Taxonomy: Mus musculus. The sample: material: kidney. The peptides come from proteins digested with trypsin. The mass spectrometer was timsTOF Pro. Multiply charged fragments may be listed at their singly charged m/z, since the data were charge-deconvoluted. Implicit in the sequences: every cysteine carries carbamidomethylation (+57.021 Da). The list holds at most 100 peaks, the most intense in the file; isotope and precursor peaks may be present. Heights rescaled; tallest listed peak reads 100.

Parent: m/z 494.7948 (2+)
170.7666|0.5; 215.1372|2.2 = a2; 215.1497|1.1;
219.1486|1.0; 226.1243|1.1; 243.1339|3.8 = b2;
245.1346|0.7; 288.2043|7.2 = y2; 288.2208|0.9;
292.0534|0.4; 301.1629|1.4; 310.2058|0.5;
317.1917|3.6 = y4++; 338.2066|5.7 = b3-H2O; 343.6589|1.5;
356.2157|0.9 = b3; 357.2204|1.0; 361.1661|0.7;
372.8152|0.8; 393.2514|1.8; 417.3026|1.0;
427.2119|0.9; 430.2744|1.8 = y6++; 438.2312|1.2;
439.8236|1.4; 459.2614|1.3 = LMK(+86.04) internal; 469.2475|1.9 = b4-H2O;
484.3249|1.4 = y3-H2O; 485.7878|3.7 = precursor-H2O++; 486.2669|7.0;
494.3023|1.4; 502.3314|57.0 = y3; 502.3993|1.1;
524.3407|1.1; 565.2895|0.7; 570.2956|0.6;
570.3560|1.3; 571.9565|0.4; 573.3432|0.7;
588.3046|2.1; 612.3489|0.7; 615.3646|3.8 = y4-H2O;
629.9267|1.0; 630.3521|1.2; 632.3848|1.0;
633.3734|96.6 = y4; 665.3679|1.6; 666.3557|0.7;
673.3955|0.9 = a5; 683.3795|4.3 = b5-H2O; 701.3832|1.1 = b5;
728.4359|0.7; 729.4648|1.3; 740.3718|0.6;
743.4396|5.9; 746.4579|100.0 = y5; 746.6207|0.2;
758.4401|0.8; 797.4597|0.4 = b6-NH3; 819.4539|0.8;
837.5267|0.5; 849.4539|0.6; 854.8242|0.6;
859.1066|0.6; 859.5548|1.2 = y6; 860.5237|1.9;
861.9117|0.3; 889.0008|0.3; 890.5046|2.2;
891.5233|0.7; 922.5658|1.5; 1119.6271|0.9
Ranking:
1) ELLMK(+86.04)LR - uncertain, 45%
2) EIIMK(+86.04)LR - uncertain, 45%
The I/L forms fit the peaks equally well.